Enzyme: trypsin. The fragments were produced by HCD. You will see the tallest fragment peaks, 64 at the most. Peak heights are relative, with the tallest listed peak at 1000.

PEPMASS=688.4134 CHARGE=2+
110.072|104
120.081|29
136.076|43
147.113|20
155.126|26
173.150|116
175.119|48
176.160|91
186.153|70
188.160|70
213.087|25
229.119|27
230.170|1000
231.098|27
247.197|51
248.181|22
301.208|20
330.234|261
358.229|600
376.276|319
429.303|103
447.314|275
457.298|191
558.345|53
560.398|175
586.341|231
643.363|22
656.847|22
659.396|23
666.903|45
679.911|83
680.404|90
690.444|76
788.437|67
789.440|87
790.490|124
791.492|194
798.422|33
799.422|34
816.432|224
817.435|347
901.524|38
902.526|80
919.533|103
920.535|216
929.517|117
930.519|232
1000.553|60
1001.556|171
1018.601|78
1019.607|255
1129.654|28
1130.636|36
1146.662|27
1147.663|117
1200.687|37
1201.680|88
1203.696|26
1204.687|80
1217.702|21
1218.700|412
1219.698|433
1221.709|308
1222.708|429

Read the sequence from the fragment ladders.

Precursor m/z 688.4134 at 2+ works out to 1374.812 Da neutral mass.

y ions, from the C-terminus, starting at water plus a proton (19.018):
y1 376.276: +357.258 = K(+229.16)
y2 447.314: +71.038 = A
y3 560.398: +113.084 = L/I
y5 790.490: +230.092 = possibly E + T, or M + V
y6 919.533: +129.043 = E
y7 1018.601: +99.068 = V
Whole peptide (MH+) minus the last y ion: 357.22 = Q with the terminal +229.16

b-ion series, N-terminus onward, starting at 1.007 (a proton):
b1 358.229: +357.222 = Q with the terminal +229.16
b2 457.298: +99.069 = V
b3 586.341: +129.043 = E
b5 816.432: +230.091 = possibly E + T, or M + V
b6 929.517: +113.085 = L/I
b7 1000.553: +71.036 = A
MH+ - H2O - last b ion: 357.26 = K(+229.16)

Together the steps give [+229.1629]-QVE[230.091]LAK[+229.1629], with each open stretch written as its mass. Leu and Ile weigh the same, so both are written L.

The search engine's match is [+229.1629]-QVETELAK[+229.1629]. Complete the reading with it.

230.091: TE, 230.090 by calculation
Total: 1374.812 Da calculated, 1374.812 Da from the precursor.

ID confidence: 0.99
Interpreted peaks:
376.28 → y1 +K[+229.1629]
447.31 → y2 +A
560.40 → y3 +L
790.49 → y5 +TE
919.53 → y6 +E
1018.60 → y7 +V
358.23 → b1 +[+229.1629]-Q
457.30 → b2 +V
586.34 → b3 +E
816.43 → b5 +TE
929.52 → b6 +L
1000.55 → b7 +A
901.52 → y6-H2O
798.42 → b5-H2O
330.23 → a1
429.30 → a2
558.35 → a3
788.44 → a5
230.17 → intact tag
799.42 → b5-H2O isotope